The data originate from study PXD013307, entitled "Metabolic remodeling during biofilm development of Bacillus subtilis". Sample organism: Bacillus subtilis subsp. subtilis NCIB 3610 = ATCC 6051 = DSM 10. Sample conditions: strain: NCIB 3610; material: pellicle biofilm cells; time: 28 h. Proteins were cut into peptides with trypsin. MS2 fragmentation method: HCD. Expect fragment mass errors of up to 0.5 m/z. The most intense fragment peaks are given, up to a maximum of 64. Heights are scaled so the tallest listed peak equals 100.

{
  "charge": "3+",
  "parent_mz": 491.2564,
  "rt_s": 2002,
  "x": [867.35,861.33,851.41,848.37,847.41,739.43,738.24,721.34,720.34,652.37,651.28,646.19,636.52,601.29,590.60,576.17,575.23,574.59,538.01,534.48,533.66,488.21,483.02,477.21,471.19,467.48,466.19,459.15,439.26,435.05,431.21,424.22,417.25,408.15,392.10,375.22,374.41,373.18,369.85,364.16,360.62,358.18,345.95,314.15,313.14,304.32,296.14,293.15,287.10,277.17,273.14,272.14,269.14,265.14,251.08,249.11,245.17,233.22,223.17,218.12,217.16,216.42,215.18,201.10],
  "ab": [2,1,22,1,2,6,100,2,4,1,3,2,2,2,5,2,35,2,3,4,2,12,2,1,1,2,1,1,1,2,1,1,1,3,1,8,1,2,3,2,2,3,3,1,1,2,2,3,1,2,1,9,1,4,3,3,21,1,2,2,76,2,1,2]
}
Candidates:
1) YEIAQEHLDVVR - very high, 99%
Mods: none
Formula: C65H102N18O21
Intensity explained: 34%
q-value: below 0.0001
Protein's organism: Bacillus subtilis
Order not fixed by the main ion series: Y1-E2, A4-E6, H7-L8, D9-R12
Fragment annotation:
y6: 738.24
y4: 488.21
y6 iso1: 739.43
a2: 265.14
y6-H2O: 720.34
y6^2+: 369.85
b2: 293.15
y9^2+: 533.66
y6-H2O iso1: 721.34